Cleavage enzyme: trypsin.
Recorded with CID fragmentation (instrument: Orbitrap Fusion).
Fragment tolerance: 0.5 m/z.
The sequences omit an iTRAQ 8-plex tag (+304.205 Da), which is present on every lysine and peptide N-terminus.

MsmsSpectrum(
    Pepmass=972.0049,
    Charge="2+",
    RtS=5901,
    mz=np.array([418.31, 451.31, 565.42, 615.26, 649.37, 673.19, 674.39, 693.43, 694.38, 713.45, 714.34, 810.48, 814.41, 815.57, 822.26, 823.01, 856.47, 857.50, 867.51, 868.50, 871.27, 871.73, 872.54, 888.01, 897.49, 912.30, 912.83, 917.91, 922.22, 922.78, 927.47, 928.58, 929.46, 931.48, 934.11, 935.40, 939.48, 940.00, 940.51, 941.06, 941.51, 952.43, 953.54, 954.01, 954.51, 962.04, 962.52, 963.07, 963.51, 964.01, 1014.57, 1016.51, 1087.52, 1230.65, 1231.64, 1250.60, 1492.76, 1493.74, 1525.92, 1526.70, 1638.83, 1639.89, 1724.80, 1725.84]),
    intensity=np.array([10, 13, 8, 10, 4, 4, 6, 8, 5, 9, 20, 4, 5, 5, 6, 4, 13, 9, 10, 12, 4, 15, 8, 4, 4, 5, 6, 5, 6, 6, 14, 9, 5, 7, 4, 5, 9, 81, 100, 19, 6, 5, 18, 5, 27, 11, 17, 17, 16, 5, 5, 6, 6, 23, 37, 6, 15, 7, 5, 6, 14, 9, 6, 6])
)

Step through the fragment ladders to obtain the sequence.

Precursor (2+) at m/z 972.0049: neutral mass 1941.995 Da.

y ladder, read from the C-terminal end, beginning with water plus a proton (19.018):
y1 451.31: +432.29 = K(+304.21)
y3 713.45: +262.14 = a gap (could be D + F, or D + M(+15.99), or M + M, or V + Y, in either order)
y(n) 1016.51: +303.06 = a gap (could be F + R, or M(+15.99) + R, in either order)
y(n) 1087.52: +71.01 = A
y(n) 1250.60: +163.08 = Y
How far from the last y ion to MH+? 692.40 = a stretch of undetermined residues

b ions: N-terminus first, starting mass one proton (1.007):
b1 418.31: +417.30 = L/I with the terminal +304.21
b2 565.42: +147.11 = F
b3 693.43: +128.01 = Q
b4 856.47: +163.04 = Y
b5 927.47: +71.00 = A
b6 1014.57: +87.10 = S
b8 1230.65: +216.08 = a gap (could be C + L/I, or D + T, or E + S, in either order)
b10 1492.76: +262.11 = a gap (could be D + F, or D + M(+15.99), or M + M, or V + Y, in either order)
What is left from the last b ion to MH+ less water: 432.23 = K(+304.21)

Together the steps give LFQYAS{216.08}{262.11}K, with each open stretch written as its mass. I and L are not distinguished.

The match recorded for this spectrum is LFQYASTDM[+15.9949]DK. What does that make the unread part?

TD accounts for the 216.08 gap (calc. 216.075).
M[+15.9949]D accounts for the 262.11 gap (calc. 262.062).
Total: 1941.997 Da calculated, 1941.995 Da from the precursor.

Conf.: high, 99%
Matched peaks:
* 451.31 = y1
* 713.45 = y3
* 1016.51 = y6
* 1087.52 = y7
* 1250.60 = y8
* 418.31 = b1
* 565.42 = b2
* 693.43 = b3
* 856.47 = b4
* 927.47 = b5
* 1014.57 = b6
* 1230.65 = b8
* 1492.76 = b10
* 810.48 = y4-H2O
* 963.07 = parent-H2O(2+)
* 694.38 = b3+i
* 857.50 = b4+i
* 928.58 = b5+i
* 1493.74 = b10+i